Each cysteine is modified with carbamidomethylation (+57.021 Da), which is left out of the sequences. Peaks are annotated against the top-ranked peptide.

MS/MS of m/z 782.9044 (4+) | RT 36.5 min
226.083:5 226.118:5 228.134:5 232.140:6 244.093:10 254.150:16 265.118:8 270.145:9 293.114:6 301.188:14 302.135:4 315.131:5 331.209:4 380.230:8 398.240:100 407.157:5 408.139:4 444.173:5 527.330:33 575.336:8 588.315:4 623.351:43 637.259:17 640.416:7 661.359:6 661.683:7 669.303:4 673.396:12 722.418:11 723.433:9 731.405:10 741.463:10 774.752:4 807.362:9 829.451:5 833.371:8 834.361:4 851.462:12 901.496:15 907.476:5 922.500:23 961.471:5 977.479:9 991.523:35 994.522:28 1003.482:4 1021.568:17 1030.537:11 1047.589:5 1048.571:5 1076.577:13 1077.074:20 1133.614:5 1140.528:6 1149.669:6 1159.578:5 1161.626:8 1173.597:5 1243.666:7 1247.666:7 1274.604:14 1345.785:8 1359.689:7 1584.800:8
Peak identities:
ion	m/z
y3	301.19
y4	398.24
y6	623.35
y7	722.42
y8	851.46
y9	922.50
y10	1021.57
y11	1149.67
y11²⁺	575.34
y13	1345.79
y13²⁺	673.40
y17²⁺	907.48
y19²⁺	991.52
y21²⁺	1076.58
y23²⁺	1161.63
y23³⁺	774.75
y4-H2O	380.23
b3-H2O	254.15
internal EN-H2O	226.08
internal PQ	226.12
internal GIG	228.13
internal EN	244.09
internal TAE	302.14
internal AEN	315.13
internal NEY	407.16
internal AENE	444.17
internal PAHTDD	637.26
y21²⁺ 13C	1077.07
Putative IDs:
#1 VTAENEYGIGLPAHTDDPVKVAEVPQPPGK - 90%
Modifications: none | Theoretical neutral mass: 3127.5826 Da | Precursor error: +1.9 ppm | Intensity explained: 59% | Backbone bonds with an ion: 13 of 29 | Precursor neutral mass: 3127.588 Da
Likely interfering peptide: YEDEECTLPVVGR (2+, m/z 783.86): y2 232.14, b2 293.11, y3 331.21, b3 408.14, y5 527.33, y6 640.42, y7 741.46, y8 901.50, y9 1030.54, y10 1159.58, y11 1274.60

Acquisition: The sample originates from Sus scrofa domesticus. Digest: trypsin. For these measurements the instrument was Q Exactive HF and fragmentation was done by HCD.